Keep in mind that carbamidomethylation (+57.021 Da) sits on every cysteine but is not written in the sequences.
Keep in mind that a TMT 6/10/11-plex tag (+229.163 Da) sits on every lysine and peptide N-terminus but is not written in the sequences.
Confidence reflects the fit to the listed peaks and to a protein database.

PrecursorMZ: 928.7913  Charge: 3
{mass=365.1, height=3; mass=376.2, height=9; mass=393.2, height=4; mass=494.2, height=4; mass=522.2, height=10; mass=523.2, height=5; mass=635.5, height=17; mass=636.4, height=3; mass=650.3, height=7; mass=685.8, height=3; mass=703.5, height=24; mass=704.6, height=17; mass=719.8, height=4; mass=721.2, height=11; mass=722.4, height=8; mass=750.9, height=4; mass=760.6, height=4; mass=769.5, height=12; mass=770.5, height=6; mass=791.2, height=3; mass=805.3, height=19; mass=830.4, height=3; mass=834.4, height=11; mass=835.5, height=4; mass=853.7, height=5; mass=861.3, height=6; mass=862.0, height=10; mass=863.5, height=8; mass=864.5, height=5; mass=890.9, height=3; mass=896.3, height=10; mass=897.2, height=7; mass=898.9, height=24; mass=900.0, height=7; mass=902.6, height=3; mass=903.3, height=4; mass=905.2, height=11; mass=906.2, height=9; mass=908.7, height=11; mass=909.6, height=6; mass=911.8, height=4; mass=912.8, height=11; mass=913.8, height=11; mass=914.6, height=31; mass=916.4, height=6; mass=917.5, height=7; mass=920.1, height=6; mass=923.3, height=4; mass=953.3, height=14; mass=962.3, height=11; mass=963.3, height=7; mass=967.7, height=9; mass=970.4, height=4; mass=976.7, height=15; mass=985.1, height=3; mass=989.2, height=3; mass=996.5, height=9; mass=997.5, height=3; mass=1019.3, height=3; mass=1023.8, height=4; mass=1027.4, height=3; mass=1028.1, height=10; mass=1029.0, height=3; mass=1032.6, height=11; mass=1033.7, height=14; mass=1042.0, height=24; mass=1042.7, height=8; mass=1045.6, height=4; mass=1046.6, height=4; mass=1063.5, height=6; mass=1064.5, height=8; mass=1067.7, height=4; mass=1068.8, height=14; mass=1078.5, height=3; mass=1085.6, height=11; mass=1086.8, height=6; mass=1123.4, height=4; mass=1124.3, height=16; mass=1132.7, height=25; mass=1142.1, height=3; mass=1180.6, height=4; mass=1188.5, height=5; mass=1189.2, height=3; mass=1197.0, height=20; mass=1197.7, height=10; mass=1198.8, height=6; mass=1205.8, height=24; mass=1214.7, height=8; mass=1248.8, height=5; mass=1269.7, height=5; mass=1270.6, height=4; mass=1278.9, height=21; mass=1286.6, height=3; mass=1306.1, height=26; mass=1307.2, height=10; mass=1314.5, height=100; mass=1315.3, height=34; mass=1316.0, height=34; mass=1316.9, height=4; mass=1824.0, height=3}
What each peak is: no assignments
Candidates, best first: unknown
Observed mass: 2783.352 Da

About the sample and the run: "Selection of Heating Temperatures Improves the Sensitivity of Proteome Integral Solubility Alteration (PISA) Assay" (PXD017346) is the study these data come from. organism=Homo sapiens. Protein cleavage by trypsin. Setup: Orbitrap Fusion, CID. Low-resolution MS/MS; allow 0.5 m/z on fragment masses.